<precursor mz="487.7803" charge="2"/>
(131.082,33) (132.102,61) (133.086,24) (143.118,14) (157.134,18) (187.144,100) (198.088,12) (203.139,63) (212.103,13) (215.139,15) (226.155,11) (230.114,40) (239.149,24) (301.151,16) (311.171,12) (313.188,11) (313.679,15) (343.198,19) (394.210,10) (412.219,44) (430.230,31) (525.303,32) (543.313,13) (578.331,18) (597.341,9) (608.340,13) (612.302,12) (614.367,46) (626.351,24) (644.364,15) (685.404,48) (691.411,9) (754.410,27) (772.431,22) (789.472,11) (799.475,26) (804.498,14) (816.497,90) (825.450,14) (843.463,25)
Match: TIQSITQAL
Match confidence: 0.99
Formula: C42H75N11O15
Monoisotopic mass: 973.5444 Da
Taxon: Homo sapiens
Precursor neutral mass: 973.546 Da
Assignments: y1 (132.102), a2 (187.144), y2 (203.139), internal TQ-H2O (212.103), b2 (215.139), internal TQ (230.114), internal TQA (301.151), y3-H2O (313.188), b3 (343.198), b4-H2O (412.219), b4 (430.230), b5-H2O (525.303), b5 (543.313), b6-H2O (626.351), b6 (644.364), b7-H2O (754.410), b8-H2O (825.450), b8 (843.463)

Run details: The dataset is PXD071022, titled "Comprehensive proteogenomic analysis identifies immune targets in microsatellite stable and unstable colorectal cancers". The biological material was derived from Homo sapiens. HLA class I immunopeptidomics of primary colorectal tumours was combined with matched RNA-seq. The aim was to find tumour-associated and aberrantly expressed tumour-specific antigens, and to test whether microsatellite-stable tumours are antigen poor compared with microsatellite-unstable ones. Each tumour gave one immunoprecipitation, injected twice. Experimental condition: material: primary tumor tissue (colon); clinical group: colorectal adenocarcinoma; extract: HLA class I peptides (W6/32 immunoprecipitation). The spectra come from peptides that were not subjected to protease digestion. MS/MS acquired on Orbitrap Ascend.